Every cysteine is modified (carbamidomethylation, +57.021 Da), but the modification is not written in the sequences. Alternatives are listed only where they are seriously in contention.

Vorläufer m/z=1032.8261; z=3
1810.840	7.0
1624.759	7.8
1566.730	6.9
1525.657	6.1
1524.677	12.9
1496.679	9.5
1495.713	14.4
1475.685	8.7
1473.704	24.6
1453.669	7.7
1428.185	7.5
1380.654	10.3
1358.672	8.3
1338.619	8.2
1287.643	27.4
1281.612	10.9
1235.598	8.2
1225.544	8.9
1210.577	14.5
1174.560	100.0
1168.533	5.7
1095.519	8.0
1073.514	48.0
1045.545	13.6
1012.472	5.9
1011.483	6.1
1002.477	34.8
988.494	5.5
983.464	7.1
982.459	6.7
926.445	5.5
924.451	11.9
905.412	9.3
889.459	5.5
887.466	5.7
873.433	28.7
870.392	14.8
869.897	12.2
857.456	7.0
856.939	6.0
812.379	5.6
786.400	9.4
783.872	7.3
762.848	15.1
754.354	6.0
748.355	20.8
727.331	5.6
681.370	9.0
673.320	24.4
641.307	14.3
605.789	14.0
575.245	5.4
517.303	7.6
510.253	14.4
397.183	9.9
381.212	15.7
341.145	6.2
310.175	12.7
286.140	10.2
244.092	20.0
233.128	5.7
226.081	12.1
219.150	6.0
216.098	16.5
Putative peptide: NEPYALHVN(deam)GEIDAVDAITAESLYEAYK, probability 80%
What each peak is:
216.10 → a2
226.08 → b2-H2O
244.09 → b2
286.14 → DAV internal
310.18 → y2
341.15 → b3
381.21 → y3
510.25 → y4
575.25 → b5
673.32 → y5
681.37 → PYALHV internal
727.33 → b13++
762.85 → b14++
786.40 → y6
812.38 → b15++
869.90 → b16++
870.39 → b16++ 13C
873.43 → y7
905.41 → b17++
924.45 → b8
1002.48 → y8
1012.47 → b19++
1073.51 → y9
1174.56 → y10
1225.54 → b11
1287.64 → y11
1338.62 → b12
1358.67 → y12
1453.67 → b13
1473.70 → y13
1475.69 → b27++
1524.68 → b14

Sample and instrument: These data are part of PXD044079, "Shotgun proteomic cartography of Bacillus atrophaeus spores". The sample comes from Bacillus atrophaeus ATCC 9372. Recorded for this sample: strain: ATCC 9372; material: spores; extract: SDS-PAGE single band, trypsin digest. The proteins were cleaved with trypsin. Instrument: Q Exactive HF.